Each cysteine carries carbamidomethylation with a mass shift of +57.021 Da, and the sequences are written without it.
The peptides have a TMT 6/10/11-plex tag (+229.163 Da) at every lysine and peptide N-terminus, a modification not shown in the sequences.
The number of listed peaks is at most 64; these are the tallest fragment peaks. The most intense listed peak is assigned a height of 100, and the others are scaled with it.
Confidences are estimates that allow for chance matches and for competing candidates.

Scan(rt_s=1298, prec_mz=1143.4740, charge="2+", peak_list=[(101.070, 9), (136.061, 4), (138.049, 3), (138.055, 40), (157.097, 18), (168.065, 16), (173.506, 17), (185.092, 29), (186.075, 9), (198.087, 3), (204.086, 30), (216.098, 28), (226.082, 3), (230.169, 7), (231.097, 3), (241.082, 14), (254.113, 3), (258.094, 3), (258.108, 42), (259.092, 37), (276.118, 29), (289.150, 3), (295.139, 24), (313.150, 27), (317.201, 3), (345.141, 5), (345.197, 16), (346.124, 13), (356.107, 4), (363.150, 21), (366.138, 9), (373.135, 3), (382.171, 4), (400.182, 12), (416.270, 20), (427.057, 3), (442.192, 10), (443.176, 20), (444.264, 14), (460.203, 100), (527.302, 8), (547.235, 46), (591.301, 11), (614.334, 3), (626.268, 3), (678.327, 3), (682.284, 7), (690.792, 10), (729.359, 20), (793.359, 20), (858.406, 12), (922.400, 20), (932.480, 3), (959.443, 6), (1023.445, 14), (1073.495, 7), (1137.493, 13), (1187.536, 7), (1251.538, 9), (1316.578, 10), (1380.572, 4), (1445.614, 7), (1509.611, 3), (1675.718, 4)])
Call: DVM[Oxidation]SDETNNEETESPSQE [99%]
Modified residues: oxidation on M3 | Formula: C86[13C]4H141N22[15N]O44S | Precursor error: +0.3 ppm | Explained intensity: 79% | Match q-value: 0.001 | From protein: Microtubule-associated protein 1B (MAP1B, P46821) | Location: 1141-1158 | Organism: Homo sapiens | Order not shown by the fragments: T12-E13, Q17-E18
Explained peaks:
imm(Q) 101.07
internal SP-CO 157.10
internal SP 185.09
internal TN-H2O 198.09
internal TN 216.10
tag ion 230.17
internal ET 231.10
y2-H2O 258.11
y2-NH3 259.09
y2 276.12
internal PSQ-H2O 295.14
internal PSQ 313.15
a1 317.20
y3-H2O 345.14
b1 345.20
y3-NH3 346.12
y3 363.15
internal NEE 373.14
internal SPSQ 400.18
a2 416.27
y4-H2O 442.19
y4-NH3 443.18
b2 444.26
y4 460.20
b3-CH4SO 527.30
y5 547.24
b3 591.30
b4-CH4SO 614.33
b4 678.33
b5-CH4SO 729.36
b5 793.36
b6-CH4SO 858.41
b6 922.40
b7-CH4SO 959.44
b7 1023.45
b8-CH4SO 1073.50
b8 1137.49
b9-CH4SO 1187.54
b9 1251.54
b10-CH4SO 1316.58
b10 1380.57
b11-CH4SO 1445.61
b11 1509.61
b13-CH4SO 1675.72

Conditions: The sample was sourced from Homo sapiens. Recorded for this sample: material: pituitary tumour tissue; clinical group: non-functioning pituitary tumour; extract: TiO2 phosphopeptide enrichment; tmt channels: non-invasive/non-recurrent (126), invasive (127, 129), recurrent (130); fraction: bRPLC fraction 12. Peptides were produced with trypsin as the protease. Instrument used: LTQ Orbitrap. Fragmentation used: HCD.